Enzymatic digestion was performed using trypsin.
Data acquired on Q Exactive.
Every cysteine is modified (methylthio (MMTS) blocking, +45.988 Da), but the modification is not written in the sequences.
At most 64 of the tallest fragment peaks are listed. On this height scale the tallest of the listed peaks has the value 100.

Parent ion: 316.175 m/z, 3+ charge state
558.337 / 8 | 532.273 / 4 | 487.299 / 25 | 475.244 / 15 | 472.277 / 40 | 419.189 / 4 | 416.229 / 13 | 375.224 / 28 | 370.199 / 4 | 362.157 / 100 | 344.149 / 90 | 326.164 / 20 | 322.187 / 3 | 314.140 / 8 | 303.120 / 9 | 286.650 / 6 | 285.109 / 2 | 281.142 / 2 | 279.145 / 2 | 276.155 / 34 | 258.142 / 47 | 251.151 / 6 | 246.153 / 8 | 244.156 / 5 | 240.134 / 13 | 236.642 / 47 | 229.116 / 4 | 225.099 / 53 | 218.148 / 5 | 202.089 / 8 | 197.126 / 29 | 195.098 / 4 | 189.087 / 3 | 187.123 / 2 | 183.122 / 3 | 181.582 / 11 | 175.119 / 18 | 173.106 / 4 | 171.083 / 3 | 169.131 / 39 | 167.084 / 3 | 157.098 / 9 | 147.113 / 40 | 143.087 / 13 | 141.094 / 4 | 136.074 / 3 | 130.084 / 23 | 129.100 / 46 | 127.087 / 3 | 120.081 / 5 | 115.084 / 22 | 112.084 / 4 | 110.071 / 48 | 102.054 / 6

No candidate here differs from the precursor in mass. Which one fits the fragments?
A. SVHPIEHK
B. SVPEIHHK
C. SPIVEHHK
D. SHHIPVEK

Answer: D

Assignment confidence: 99%
Assignments: 362.157 b3 | 344.149 b3-H2O | 225.099 b2 | 110.071 Imm-H | 236.642 y4^2 | 258.142 y2-H2O | 147.113 y1 | 472.277 y4 | 276.155 y2 | 197.126 PV internal | 375.224 y3 | 475.244 b4 | 181.582 b3^2 | 286.650 b5^2 | 102.054 Imm-E | 251.151 HI internal | 229.116 b4-H2O^2